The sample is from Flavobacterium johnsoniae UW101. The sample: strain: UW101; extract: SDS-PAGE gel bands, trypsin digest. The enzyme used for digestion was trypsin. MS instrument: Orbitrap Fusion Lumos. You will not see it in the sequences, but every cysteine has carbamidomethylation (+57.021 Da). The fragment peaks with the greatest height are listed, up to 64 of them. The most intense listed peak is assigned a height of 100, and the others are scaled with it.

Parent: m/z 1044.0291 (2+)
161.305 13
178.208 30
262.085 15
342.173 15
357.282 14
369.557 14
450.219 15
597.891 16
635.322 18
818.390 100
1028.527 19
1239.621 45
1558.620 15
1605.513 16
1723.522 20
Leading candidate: FLLNM(ox)VNPNPLPGVDSTDK (confidence 0.90)
PTMs: oxidation on M5; Chemical formula: C92H147N23O30S; Monoisotopic mass: 2086.0405 Da; Precursor error: +1.5 ppm; Explained intensity: 58%; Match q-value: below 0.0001; Neutral mass: 2086.044 Da; Order taken from the database: F1-M5, V6-N7, P8-N9, P10-L11, P12-D15, S16-K19
What each peak is:
| m/z | ion |
|---|---|
| 262.085 | internal NM(ox) |
| 450.219 | y4 |
| 635.322 | b5 |
| 818.390 | y8 |
| 1028.527 | y10 |
| 1239.621 | y12 |